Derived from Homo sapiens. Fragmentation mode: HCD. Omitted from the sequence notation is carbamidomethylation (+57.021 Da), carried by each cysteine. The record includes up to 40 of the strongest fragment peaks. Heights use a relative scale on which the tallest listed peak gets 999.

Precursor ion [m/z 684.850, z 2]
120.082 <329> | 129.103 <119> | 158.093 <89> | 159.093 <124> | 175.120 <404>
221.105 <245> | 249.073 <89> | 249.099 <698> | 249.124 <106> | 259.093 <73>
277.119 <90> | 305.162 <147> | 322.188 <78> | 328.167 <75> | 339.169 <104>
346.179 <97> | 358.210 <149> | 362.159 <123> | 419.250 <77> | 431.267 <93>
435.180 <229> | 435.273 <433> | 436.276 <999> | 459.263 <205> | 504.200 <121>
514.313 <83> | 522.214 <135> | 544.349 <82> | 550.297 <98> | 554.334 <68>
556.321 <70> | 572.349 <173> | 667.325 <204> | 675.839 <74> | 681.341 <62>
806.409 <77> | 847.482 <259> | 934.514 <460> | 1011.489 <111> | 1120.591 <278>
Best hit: [-17.0265]-QHWSYGLRPGGK
Match probability: 90%
Not ruled out: none
Molecular formula: C63H89N19O16
Theoretical neutral mass: 1367.6735 Da
Matched intensity: 41%
Bond coverage: 5 of 11
Protein: Progonadoliberin-1 (GNRH1, P01148)
Protein positions: 24-35
Order not fixed by the main ion series: Q1-H2, Y5-L7, P9-K12
Fragment ions: 249.099 [b2+] | 934.514 [y9+] | 1120.591 [y10+] | 847.482 [y8+] | 221.105 [a2+] | 435.180 [b3+] | 358.210 [y4+] | 522.214 [b4+] | 159.093 [W immonium] | 504.200 [b4-H2O+] | 129.103 [y1-H2O+] | 1011.489 [b8+] | 514.313 [y5+] | 675.839 [p-H2O++]